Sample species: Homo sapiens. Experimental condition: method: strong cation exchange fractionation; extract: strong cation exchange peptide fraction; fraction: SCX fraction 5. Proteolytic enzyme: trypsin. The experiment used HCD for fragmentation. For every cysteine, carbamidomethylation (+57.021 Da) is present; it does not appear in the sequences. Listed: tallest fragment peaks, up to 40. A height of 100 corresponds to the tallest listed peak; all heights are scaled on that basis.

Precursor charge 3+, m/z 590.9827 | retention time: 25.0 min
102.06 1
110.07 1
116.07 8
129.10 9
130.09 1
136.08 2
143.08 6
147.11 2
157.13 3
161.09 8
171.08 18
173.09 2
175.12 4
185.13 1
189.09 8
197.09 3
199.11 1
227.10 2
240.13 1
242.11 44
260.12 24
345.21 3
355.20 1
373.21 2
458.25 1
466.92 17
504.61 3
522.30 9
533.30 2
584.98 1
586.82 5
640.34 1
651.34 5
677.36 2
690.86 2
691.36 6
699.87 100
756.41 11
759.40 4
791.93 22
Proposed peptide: STALPEEKRPETAVSR, probability 99%
Modifications: none
Formula: C74H127N23O27
Cleavages seen: 10 of 15
Protein match: Capping protein-inhibiting regulator of actin dynamics (CRACD, Q6ZU35)
Protein positions: 1147-1162
Species: Homo sapiens
Measured neutral mass: 1769.926 Da
Residues whose order the peaks leave open: S1-T2, P10-E11, T12-S15
Peak labels: y12++ (699.87) | b3-H2O (242.11) | b3 (260.12) | y14++ (791.93) | b2-H2O (171.08) | y13++ (756.41) | y9++ (522.30) | a2 (161.09) | b2 (189.09) | y12-NH3++ (691.36) | y10++ (586.82) | y11++ (651.34) | y1 (175.12) | y7 (759.40) | a4 (345.21) | int(AL-CO) (157.13) | y13+++ (504.61) | b4 (373.21) | y12-H2O++ (690.86) | y5 (533.30) | int(TA) (173.09) | int(PE) (227.10) | int(PE-CO) (199.11) | int(AL) (185.13) | y8++ (458.25) | precursor-H2O+++ (584.98) | imm E (102.06) | int(PEEKR) (640.34) | b4-H2O (355.20)